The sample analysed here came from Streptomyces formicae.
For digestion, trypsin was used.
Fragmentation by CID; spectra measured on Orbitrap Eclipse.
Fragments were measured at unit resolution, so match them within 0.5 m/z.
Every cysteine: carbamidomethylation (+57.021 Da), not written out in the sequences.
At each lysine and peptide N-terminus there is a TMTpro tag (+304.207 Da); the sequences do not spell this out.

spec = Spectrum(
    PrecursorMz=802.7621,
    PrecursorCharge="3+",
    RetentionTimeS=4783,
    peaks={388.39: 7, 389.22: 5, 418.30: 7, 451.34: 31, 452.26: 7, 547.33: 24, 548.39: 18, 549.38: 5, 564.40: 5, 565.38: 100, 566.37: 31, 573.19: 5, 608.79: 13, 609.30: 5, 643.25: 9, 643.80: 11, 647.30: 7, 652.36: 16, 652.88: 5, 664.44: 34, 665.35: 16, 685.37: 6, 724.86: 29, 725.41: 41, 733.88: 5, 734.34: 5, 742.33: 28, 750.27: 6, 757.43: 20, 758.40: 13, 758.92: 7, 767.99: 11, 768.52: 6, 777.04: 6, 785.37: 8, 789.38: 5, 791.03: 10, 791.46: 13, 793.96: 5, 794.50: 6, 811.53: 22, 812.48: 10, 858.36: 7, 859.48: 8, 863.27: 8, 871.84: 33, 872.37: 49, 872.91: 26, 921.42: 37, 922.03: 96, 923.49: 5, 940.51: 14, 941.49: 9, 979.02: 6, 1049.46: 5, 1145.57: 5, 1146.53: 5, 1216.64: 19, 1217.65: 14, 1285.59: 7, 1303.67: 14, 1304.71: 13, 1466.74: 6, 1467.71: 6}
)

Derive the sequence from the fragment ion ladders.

With m/z 802.7621 and charge 3+, the precursor has a neutral mass of 2405.264 Da.

y series | from C-terminus | start H2O + H+ (19.018):
y1 451.34: +432.32 = K(+304.21)
y2 565.38: +114.04 = N
y3 664.44: +99.06 = V
y4 811.53: +147.09 = F
y5 940.51: +128.98 = E
Taking the last y ion from MH+ leaves 1465.76 = a stretch that the mass alone does not identify

b-ion ladder, read starting at the N-terminus, from a single proton (1.007):
b1 418.30: +417.29 = L/I with the terminal +304.21
b2 547.33: +129.03 = E
b4 757.43: +210.10 = tentatively L/I + P, order unknown
b ion 1145.57: +388.14 = a stretch that the mass alone does not identify
b ion 1216.64: +71.07 = A
b ion 1303.67: +87.03 = S
b ion 1466.74: +163.07 = Y

Sequence with mass gaps: LE(210.10 Da)(388.14 Da)ASYEFVNK. Leu and Ile weigh the same, so both are written L.

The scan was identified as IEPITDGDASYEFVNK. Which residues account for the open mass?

210.10 Da is PI, whose residues add up to 210.137.
388.14 Da is TDGD, whose residues add up to 388.123.
Its calculated mass is 2405.261 Da, and the precursor gives 2405.264.

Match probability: 99%
Fragment assignments:
m/z 565.38: y2
m/z 872.37: b13++
m/z 921.42: b14++
m/z 664.44: y3
m/z 451.34: y1
m/z 566.37: y2 isotope
m/z 724.86: b11-H2O++
m/z 547.33: b2
m/z 811.53: y4
m/z 757.43: b4
m/z 1216.64: b9
m/z 652.36: b10++
m/z 665.35: y3 isotope
m/z 1303.67: b10
m/z 1217.65: b9 isotope
m/z 940.51: y5
m/z 608.79: b9++
m/z 1304.71: b10 isotope
m/z 812.48: y4 isotope
m/z 643.25: b10-H2O++
m/z 941.49: y5 isotope
m/z 1285.59: b10-H2O
m/z 452.26: y1 isotope
m/z 418.30: b1
m/z 794.50: y4-NH3
m/z 1466.74: b11
m/z 1467.71: b11 isotope
m/z 1145.57: b8
m/z 789.38: b12-H2O++
m/z 923.49: y5-NH3
m/z 733.88: b11++
m/z 564.40: b8-H2O++